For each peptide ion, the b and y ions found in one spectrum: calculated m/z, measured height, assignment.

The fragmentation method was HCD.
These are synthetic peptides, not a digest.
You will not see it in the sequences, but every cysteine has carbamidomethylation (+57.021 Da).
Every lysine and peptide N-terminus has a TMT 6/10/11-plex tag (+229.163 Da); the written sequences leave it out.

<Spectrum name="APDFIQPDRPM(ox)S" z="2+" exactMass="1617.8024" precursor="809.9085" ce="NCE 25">
<mz_values>301.207 506.239 513.287 635.343 1106.530 1318.610</mz_values>
<intensity_values>9999 5000 7499 2500 2500 2500</intensity_values>
<assignment>"b1" "y4" "b3" "b9++" "y9" "y11"</assignment>
</Spectrum>

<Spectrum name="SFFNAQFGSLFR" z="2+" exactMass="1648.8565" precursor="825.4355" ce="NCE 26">
<mz_values>175.119 317.202 435.271 464.271 522.303 579.325 611.339 725.382 726.393 796.419 854.452 924.478 925.489 1039.532 1071.546 1128.568 1186.600 1215.600 1328.684 1333.669 1475.752</mz_values>
<intensity_values>9799 9999 1500 7299 1600 2800 6298 3798 5698 5200 3000 7797 6899 6401 3000 1999 6201 3000 3899 6098 4199</intensity_values>
<assignment>"y1" "b1" "y3" "b2" "y4" "y5" "b3" "b4" "y6" "b5" "y7" "b6" "y8" "y9" "b7" "b8" "y10" "b9" "b10" "y11" "b11"</assignment>
</Spectrum>

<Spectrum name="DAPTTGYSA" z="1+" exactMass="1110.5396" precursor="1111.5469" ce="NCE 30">
<mz_values>340.150 345.197 416.234 498.219 513.287 614.335 696.320 715.382 767.357 772.404 935.467 1022.499</mz_values>
<intensity_values>100 6298 9999 400 1100 2800 2700 2600 1000 2400 3300 1700</intensity_values>
<assignment>"y3" "b1" "b2" "y5" "b3" "b4" "y7" "b5" "y8" "b6" "b7" "b8"</assignment>
</Spectrum>

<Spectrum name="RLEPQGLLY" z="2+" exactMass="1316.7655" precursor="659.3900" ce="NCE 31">
<mz_values>182.081 295.165 363.229 386.271 427.258 455.769 499.355 512.311 568.853 628.398 690.382 725.451 853.509 910.531 1023.615 1136.699</mz_values>
<intensity_values>800 1400 100 300 700 3501 200 9999 8398 1899 900 100 700 1800 3701 700</intensity_values>
<assignment>"y1" "y2" "b4++" "b1" "b5++" "b6++" "b2" "b7++" "b8++" "b3" "y6" "b4" "b5" "b6" "b7" "b8"</assignment>
</Spectrum>

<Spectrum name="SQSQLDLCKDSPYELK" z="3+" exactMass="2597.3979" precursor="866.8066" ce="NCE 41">
<mz_values>317.202 376.276 445.261 489.360 532.293 618.402 660.351 719.421 759.921 773.435 781.466 799.437 817.435 855.979 860.951 878.518 888.462 965.551 991.009 1001.547 1080.578</mz_values>
<intensity_values>5000 9999 4399 5698 3300 2500 5400 300 500 2300 1500 600 3300 700 900 4199 9398 3899 300 1600 1000</intensity_values>
<assignment>"b1" "y1" "b2" "y2" "b3" "y3" "b4" "y8++" "b9++" "b5" "y4" "y9++" "b10++" "y10++" "b11++" "y5" "b6" "y6" "b13++" "b7" "y7"</assignment>
</Spectrum>

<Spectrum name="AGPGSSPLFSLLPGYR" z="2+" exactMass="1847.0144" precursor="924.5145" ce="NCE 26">
<mz_values>175.119 301.207 358.229 395.204 455.282 492.257 599.335 605.341 686.367 718.425 774.414 805.457 896.504 952.525 1130.604 1162.662 1243.688 1249.694 1336.726 1356.772 1490.800 1547.822 1673.910</mz_values>
<intensity_values>3200 7201 5497 400 400 9999 2700 1800 5000 800 2500 1600 2099 900 1100 4399 1999 1600 700 8598 2800 4199 800</intensity_values>
<assignment>"y1" "b1" "b2" "y3" "b3" "y4" "b5" "y5" "b6" "y6" "y15++" "y7" "b8" "y8" "b10" "y10" "b11" "y11" "y12" "b12" "y14" "y15" "b15"</assignment>
</Spectrum>

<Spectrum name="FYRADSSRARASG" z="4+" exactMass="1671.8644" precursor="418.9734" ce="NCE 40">
<mz_values>163.071 309.178 348.705 352.694 377.239 384.224 390.210 396.210 404.882 428.561 432.885 441.737 453.723 461.247 485.253 528.769 540.302 642.338</mz_values>
<intensity_values>3200 600 2300 900 8598 500 1600 9999 2400 1000 600 8900 2099 5800 1200 1500 3100 1200</intensity_values>
<assignment>"y2" "y6++" "b3++" "y7++" "b1" "b4++" "y4" "y8++" "b8+++" "b9+++" "y12+++" "b5++" "y9++" "y5" "b6++" "b7++" "b2" "b9++"</assignment>
</Spectrum>

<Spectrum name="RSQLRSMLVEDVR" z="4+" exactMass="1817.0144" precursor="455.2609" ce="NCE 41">
<mz_values>175.119 193.639 274.187 290.854 319.865 357.727 363.545 389.214 401.239 434.262 435.777 473.303 477.276 479.293 515.619 518.257 544.813 601.362 617.325 650.890 714.446 715.411 730.409 772.924</mz_values>
<intensity_values>3100 300 9999 700 500 200 500 400 700 600 200 200 700 300 1300 900 900 1200 700 300 200 200 200 300</intensity_values>
<assignment>"y1" "b1++" "y2" "b5+++" "b6+++" "b4++" "b7+++" "y3" "b8+++" "b9+++" "b5++" "b2" "b10+++" "b6++" "b11+++" "y4" "b7++" "b3" "y5" "b9++" "b4" "b10++" "y6" "b11++"</assignment>
</Spectrum>

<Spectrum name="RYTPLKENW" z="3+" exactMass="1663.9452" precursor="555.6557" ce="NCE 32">
<mz_values>193.639 205.097 319.140 325.695 386.271 430.763 508.292 609.392 650.382 673.913 730.935 805.441 860.519 918.525 1015.577 1116.625</mz_values>
<intensity_values>778 2333 1778 1445 1000 1667 555 3000 1000 4332 9999 3445 778 1000 3111 555</intensity_values>
<assignment>"b1++" "y1" "y2" "b3++" "b1" "b5++" "y6++" "b6++" "b3" "b7++" "b8++" "y4" "b5" "y5" "y6" "y7"</assignment>
</Spectrum>

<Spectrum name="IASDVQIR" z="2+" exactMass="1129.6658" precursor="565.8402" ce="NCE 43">
<mz_values>175.119 288.203 343.254 414.291 416.262 501.323 515.330 616.350 630.357 715.419 717.389 788.426 843.477</mz_values>
<intensity_values>8100 900 2500 1300 600 800 6601 9999 300 1899 400 1500 1000</intensity_values>
<assignment>"y1" "y2" "b1" "b2" "y3" "b3" "y4" "b4" "y5" "b5" "y6" "y7" "b6"</assignment>
</Spectrum>